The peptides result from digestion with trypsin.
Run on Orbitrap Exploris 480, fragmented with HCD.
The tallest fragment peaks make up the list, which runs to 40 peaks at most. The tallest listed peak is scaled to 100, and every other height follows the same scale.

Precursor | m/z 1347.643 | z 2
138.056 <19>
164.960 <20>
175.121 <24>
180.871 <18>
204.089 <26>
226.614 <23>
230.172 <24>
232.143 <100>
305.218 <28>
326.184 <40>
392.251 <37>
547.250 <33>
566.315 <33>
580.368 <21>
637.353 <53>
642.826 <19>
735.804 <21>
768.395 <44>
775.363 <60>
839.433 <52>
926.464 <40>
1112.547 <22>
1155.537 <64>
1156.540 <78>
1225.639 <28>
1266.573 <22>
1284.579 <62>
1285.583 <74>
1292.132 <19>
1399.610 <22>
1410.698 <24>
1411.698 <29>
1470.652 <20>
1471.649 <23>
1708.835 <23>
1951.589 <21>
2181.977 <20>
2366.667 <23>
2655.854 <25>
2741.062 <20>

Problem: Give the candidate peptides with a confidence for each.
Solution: [+304.2071]-SSSAMASANLADEPAPDVEAEDGR
Reliability: 99%

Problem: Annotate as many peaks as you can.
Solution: 175.121: y1, 232.143: y2, 305.218: intact tag, 392.251: b1, 547.250: y5, 566.315: b3, 637.353: b4, 768.395: b5, 775.363: y7, 839.433: b6, 926.464: b7, 1155.537: y11, 1156.540: y11+i, 1266.573: y12-H2O, 1284.579: y12, 1285.583: y12+i, 1399.610: y13, 1410.698: b12, 1411.698: b12+i, 1470.652: y14, 1471.649: y14+i

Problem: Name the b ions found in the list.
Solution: b1, b3, b4, b5, b6, b7 and b12.

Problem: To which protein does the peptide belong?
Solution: Caskin-1 (Caskin1, Q6P9K8), residues 955 to 978.

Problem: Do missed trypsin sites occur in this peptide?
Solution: There are none.